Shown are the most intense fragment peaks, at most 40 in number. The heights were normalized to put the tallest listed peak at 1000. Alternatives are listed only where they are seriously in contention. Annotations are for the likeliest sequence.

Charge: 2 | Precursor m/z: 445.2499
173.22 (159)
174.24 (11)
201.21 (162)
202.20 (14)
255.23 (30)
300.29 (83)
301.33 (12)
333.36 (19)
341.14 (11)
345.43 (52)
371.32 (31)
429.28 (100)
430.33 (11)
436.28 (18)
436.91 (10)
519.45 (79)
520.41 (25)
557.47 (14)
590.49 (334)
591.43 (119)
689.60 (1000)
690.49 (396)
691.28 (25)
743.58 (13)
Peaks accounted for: 333.36 y2 +WK; 519.45 y3 +W; 590.49 y4 +A; 689.60 y5 +V; 345.43 y5(2+); 201.21 b2 +SL; 300.29 b3 +V; 371.32 b4 +A; 557.47 b5 +W; 743.58 b6 +W; 173.22 a2; 520.41 y3 13C; 591.43 y4 13C; 690.49 y5 13C
Best candidate: SLVAWWK
Conf.: almost certain, 99%
Not ruled out: none in contention
Elemental formula: C45H64N10O9 | Calculated mass: 888.4858 Da | Mass error: -0.6 ppm | Share of listed intensity explained: 91% | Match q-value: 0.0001 | Source protein: LamG-like jellyroll fold domain-containing protein (SELMODRAFT_443264, D8RZZ1) | Position in protein: 38-44 | Species: Selaginella moellendorffii | Residues the ladder does not order: S1-L2

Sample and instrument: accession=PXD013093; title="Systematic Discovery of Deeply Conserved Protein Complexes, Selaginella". Organism(s): Selaginella moellendorffii. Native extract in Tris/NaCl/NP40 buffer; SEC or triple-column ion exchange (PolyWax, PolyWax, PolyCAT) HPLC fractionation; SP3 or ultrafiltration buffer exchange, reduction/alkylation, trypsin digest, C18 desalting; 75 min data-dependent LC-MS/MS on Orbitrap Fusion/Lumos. Recorded for this sample: run type: fraction series; material: green tissue; extract: native protein extract, size exclusion chromatography; fraction: SEC fraction 26. The digestion used trypsin. Acquired on Orbitrap Fusion Lumos. Fragments were measured at unit resolution, so match them within 0.5 m/z.